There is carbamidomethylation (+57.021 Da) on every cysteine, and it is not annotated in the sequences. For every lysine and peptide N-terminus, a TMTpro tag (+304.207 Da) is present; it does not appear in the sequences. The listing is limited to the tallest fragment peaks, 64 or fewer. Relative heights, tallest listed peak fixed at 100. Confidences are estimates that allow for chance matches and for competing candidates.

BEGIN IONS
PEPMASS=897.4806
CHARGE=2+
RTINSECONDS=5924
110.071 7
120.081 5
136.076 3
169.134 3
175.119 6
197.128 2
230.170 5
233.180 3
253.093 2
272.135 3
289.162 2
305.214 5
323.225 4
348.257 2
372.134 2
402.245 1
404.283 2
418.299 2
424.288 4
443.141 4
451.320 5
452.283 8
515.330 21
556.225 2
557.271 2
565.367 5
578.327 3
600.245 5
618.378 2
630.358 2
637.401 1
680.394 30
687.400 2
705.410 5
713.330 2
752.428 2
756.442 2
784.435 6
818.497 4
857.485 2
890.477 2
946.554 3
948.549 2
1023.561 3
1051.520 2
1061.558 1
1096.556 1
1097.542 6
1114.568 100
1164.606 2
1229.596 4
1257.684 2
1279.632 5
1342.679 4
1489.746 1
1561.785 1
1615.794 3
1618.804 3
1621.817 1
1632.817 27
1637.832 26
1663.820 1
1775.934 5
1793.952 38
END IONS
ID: FLDPCNLDLINR
Match confidence: secure
PTMs: only the fixed ones | Formula: C73[13C]7H129N19[15N]2O23S | Monoisotopic mass: 1792.9466 Da | Error: +0.0 ppm | Explained intensity: 63% | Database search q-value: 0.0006 | From protein: Choline transporter-like protein 1 (Slc44a1, Q8VII6) | Organism: Rattus norvegicus | Neutral mass: 1792.947 Da | Residues whose order the peaks leave open: P4-C5
Fragment matches: imm(F) (120.081); y1 (175.119); y2-NH3 (272.135); y2 (289.162); cleaved tag (305.214); internal PCN (372.134); y3 (402.245); a1 (424.288); b1 (452.283); y4 (515.330); b2 (565.367); internal PCNLD (600.245); y5 (630.358); b3 (680.394); internal PCNLDL (713.330); y7 (857.485); b6 (1051.520); y9-H2O (1096.556); y9-NH3 (1097.542); y9 (1114.568); b7 (1164.606); y10 (1229.596); b8 (1279.632); y11 (1342.679); precursor (1793.952)

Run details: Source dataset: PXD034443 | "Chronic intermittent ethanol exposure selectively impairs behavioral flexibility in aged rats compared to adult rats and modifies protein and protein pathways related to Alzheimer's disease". In terms of species, the sample is from Rattus norvegicus. Sample details: material: hippocampus; time: young adult (8 weeks old at start); tmt mix: ethanol gavage and water gavage rats; fraction: 8. Protease used: trypsin. The experiment used Q Exactive HF as its mass spectrometer.